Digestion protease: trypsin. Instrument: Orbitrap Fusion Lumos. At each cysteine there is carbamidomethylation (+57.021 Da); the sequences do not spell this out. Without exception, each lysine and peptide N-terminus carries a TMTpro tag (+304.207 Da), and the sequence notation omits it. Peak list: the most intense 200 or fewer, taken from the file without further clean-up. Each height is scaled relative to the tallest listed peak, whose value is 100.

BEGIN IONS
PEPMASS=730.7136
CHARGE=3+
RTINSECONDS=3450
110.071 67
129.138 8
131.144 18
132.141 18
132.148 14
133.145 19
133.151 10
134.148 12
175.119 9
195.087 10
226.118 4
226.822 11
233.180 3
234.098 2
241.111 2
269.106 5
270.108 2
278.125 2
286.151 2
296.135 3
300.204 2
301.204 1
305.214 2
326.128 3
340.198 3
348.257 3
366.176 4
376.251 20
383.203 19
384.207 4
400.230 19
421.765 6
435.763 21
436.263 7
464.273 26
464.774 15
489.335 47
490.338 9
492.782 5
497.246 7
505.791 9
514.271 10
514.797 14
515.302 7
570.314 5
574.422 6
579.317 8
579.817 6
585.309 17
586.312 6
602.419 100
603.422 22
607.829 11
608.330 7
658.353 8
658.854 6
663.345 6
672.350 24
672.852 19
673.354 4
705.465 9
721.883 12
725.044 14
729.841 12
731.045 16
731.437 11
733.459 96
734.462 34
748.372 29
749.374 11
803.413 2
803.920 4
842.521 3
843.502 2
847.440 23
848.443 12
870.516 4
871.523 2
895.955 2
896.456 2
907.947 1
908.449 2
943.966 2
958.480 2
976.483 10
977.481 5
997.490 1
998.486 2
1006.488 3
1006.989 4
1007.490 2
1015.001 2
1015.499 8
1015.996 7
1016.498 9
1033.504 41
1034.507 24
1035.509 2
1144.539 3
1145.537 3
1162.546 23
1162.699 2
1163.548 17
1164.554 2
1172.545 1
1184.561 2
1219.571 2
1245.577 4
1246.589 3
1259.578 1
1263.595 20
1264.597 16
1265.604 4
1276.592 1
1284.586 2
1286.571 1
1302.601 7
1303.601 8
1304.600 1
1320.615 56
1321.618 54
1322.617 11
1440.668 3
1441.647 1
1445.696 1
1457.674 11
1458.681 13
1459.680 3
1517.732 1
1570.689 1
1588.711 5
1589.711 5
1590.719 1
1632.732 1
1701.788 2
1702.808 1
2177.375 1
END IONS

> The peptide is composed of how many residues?
17 residues.

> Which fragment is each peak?
b3 602.42
b4 733.46
Imm-H 110.07
y12 1320.62
y12 isotope 1321.62
b2 489.34
y9 1033.50
b4 isotope 734.46
y6 748.37
b6++ 464.27
b10++ 672.35
y9 isotope 1034.51
y7 847.44
y10 1162.55
b3 isotope 603.42
b5++ 435.76
b1 376.25
y11 1263.60
y3-NH3 383.20
reporter 133.15
y3 400.23
b10++ isotope 672.85
reporter 131.14
reporter 132.14
y5 585.31
y10 isotope 1163.55
y11 isotope 1264.60
b6++ isotope 464.77
reporter 132.15
b7++ 514.80
precursor-NH3+++ 725.04
y13 isotope 1458.68
y7 isotope 848.44
reporter 134.15
b11++ 721.88
y6 isotope 749.37
y13 1457.67
b9++ 607.83
y12 2nd isotope 1322.62
y8 976.48
reporter 133.15
int HG 195.09
y4 514.27
b7-H2O++ 505.79
a4 705.47
y9-H2O isotope 1016.50
y1 175.12
b2 isotope 490.34
b8++ 579.32
reporter 129.14
y9-H2O 1015.50
y12-H2O isotope 1303.60
b7++ isotope 515.30
b5++ isotope 436.26
b9++ isotope 608.33
y12-H2O 1302.60
y4-NH3 497.25
b10-H2O++ 663.35
a3 574.42
y5 isotope 586.31
b8++ isotope 579.82
int MH 269.11
y14 isotope 1589.71
y8 isotope 977.48
b8-H2O++ 570.31
y14 1588.71
b10++ 2nd isotope 673.35
b5 870.52
y11 2nd isotope 1265.60
y6-NH3++ 366.18
int PQ 226.12
y11-H2O 1245.58
y3-NH3 isotope 384.21
b12++ isotope 803.92
y10-H2O isotope 1145.54
a1 348.26
y10-H2O 1144.54
y11-H2O isotope 1246.59
int MHG 326.13
int HGT 296.14
y13 2nd isotope 1459.68
a5 842.52
int MH isotope 270.11
int MH-CO 241.11
b12++ 803.41
y9 2nd isotope 1035.51
y10 2nd isotope 1164.55
b5 isotope 871.52
y15 1701.79
cleaved tag 305.21
int HGT-H2O 278.13
y16++ isotope 908.45
b14++ isotope 896.46
y2-NH3 286.15
b14++ 895.96
y8-H2O 958.48
y12-H2O 2nd isotope 1304.60
y14 2nd isotope 1590.72
y16++ 907.95

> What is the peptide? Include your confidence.
1) ALLMHGTEGEVYANPQR: almost certain